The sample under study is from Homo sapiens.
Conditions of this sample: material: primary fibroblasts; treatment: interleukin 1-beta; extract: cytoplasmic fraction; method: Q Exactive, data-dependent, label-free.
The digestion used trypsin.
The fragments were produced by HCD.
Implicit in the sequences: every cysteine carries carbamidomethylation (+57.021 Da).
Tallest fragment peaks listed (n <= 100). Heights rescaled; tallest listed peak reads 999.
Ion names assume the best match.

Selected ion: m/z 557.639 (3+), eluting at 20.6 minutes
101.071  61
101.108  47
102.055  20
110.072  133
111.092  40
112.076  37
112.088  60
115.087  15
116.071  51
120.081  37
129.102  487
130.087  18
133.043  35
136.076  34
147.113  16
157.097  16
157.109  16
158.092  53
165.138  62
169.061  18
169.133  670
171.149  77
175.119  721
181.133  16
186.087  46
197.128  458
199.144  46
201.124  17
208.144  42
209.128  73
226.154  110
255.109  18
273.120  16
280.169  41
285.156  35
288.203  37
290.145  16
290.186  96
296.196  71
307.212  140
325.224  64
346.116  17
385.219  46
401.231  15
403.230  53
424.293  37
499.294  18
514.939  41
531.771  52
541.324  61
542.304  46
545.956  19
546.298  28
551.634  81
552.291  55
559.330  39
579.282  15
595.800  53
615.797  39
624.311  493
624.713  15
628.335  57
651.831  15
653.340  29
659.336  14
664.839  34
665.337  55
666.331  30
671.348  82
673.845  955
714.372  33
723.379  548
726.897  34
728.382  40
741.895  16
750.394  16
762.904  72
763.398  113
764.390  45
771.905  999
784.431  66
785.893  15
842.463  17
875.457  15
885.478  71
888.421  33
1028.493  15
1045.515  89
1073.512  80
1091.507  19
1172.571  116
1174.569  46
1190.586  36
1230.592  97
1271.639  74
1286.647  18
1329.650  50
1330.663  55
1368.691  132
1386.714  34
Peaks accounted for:
101.07	Imm-Q
101.11	a1
102.06	Imm-E
112.09	Imm-R-NH3
129.10	int VG-CO
133.04	Imm-C(cam)
157.10	int VG
157.11	y1-H2O
158.09	y1-NH3
169.13	int PV-CO
171.15	int VV-CO
175.12	y1
186.09	int GQ
197.13	int PV
199.14	int VV
208.14	b2-H2O
209.13	b2-NH3
226.15	b2
273.12	y2-NH3
280.17	y4++
285.16	int VGQ
290.15	y2
296.20	int PVV
307.21	b3-H2O
325.22	b3
346.12	int GQC
385.22	y3-H2O
401.23	y6++
403.23	y3
424.29	b4
514.94	y13+++
531.77	y8++
541.32	y4-H2O
542.30	y4-NH3
551.63	precursor-H2O+++
559.33	y4
595.80	y9++
615.80	y10-NH3++
624.31	y10++
664.84	y11-H2O++
665.34	y11-NH3++
671.35	y5-NH3
673.85	y11++
714.37	y12-H2O++
723.38	y12++
762.90	y13-H2O++
763.40	y13-NH3++
771.91	y13++
784.43	y6-NH3
885.48	y7-NH3
1045.52	y8-NH3
1190.59	y9
1230.59	y10-NH3
1329.65	y11-NH3
1330.66	y11-NH3 13C
Potential peptides:
1) KPVVGQCTIERLDR (prob. 99%)
Mods: only the fixed ones
Cleavages seen: 11 of 13
Source protein: Myoferlin (MYOF, Q9NZM1)
Residues: 1386-1399
Taxon: Homo sapiens
Measured neutral mass: 1669.895 Da
Order not fixed by the main ion series: C7-T8, I9-E10